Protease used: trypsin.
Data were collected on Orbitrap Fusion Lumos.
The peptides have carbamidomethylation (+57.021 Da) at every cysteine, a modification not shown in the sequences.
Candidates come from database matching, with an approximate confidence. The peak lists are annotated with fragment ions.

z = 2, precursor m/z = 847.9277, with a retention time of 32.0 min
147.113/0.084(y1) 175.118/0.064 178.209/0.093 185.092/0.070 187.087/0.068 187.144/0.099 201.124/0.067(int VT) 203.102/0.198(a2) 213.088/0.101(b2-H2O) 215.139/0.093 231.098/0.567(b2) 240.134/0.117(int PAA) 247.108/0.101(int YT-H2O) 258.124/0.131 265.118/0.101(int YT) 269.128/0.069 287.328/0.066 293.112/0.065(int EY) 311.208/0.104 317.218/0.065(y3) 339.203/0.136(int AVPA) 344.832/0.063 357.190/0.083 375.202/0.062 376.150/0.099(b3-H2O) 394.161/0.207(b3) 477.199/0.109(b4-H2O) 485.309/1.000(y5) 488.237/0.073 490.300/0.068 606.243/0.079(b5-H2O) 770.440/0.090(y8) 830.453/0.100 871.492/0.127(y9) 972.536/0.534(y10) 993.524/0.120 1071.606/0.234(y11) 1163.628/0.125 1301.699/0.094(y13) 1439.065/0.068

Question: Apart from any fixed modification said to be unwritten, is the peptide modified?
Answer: No modification to report.

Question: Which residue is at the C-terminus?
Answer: That is lysine (K).

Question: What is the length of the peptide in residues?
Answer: It has 16 residues.

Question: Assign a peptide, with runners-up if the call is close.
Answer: TEYTEVTTDAVPAAVK, near certain